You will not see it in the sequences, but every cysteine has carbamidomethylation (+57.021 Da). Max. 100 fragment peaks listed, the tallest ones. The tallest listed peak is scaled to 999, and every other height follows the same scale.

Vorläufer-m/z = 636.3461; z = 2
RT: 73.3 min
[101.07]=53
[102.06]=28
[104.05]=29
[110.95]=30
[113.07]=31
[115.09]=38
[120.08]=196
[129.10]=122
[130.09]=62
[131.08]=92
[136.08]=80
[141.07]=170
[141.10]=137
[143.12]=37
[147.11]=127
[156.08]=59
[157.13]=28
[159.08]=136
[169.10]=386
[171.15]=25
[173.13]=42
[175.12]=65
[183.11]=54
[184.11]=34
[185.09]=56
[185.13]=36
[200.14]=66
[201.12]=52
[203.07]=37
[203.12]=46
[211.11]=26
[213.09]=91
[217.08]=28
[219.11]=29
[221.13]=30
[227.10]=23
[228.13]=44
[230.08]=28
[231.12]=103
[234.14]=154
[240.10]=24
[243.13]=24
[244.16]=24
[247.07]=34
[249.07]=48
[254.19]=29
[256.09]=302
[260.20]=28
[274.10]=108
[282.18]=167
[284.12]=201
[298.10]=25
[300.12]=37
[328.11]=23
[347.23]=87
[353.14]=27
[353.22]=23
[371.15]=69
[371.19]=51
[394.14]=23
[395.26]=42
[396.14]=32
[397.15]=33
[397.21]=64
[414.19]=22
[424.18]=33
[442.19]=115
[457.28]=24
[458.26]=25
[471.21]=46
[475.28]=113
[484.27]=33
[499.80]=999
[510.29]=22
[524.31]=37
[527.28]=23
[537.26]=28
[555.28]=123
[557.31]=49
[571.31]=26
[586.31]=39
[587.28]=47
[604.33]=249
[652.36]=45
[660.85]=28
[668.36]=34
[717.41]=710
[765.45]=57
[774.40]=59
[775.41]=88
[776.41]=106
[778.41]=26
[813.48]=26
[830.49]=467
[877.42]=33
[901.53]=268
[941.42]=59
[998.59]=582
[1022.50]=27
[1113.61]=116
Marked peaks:
- 147.11: y1
- 234.14: y2
- 347.23: y3
- 475.28: y4
- 604.33: y5
- 717.41: y6
- 830.49: y7
- 901.53: y8
- 998.59: y9
- 499.80: y9++
- 1113.61: y10
- 557.31: y10++
- 159.08: b2
- 274.10: b3
- 371.15: b4
- 442.19: b5
- 555.28: b6
- 668.36: b7
- 129.10: y1-H2O
- 130.09: y1-NH3
- 457.28: y4-H2O
- 458.26: y4-NH3
- 586.31: y5-H2O
- 813.48: y7-NH3
- 141.07: b2-H2O
- 256.09: b3-H2O
- 353.14: b4-H2O
- 424.18: b5-H2O
- 537.26: b6-H2O
- 131.08: a2
- 414.19: a5
- 527.28: a6
- 141.10: internal-PA-CO
- 157.13: internal-AI-CO
- 169.10: internal-PA
- 173.13: internal-LS-CO
- 183.11: internal-LS-H2O
- 185.09: internal-DP-CO
- 185.13: internal-AI
- 201.12: internal-LS
- 203.07: internal-SD
- 213.09: internal-DP
- 243.13: internal-LE
- 282.18: internal-PAI
- 284.12: internal-DPA
- 300.12: internal-SDP
- 371.19: internal-LEQ
- 395.26: internal-PAIL
- 397.21: internal-DPAI
- 484.27: internal-ILEQ
- 524.31: internal-PAILE
- 101.07: Q immonium
- 102.06: E immonium
Peptide candidates: {"ASDPAILEQLSK": "99%"}
Molecular formula: C55H94N14O20
Monoisotopic mass: 1270.6769 Da
Precursor error: +0.6 ppm
Bond coverage: 10 of 11
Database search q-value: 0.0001
Observed mass: 1270.678 Da
Order not shown by the fragments: A1-S2

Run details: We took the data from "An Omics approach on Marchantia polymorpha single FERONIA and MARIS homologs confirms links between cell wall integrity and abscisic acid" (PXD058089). Biological source: Marchantia polymorpha. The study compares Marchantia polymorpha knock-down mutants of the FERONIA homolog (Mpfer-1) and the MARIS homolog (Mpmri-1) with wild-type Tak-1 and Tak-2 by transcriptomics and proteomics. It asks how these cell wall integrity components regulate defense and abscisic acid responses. Sample details: run type: fraction series; material: thallus with rhizoids; pooled conditions: Tak-1, Tak-2, Mpfer-1, Mpmri-1; extract: strong cation exchange fractionation; fraction: SCX fraction 5. Cleaved with trypsin. Spectra from Q Exactive Plus, fragmentation method HCD.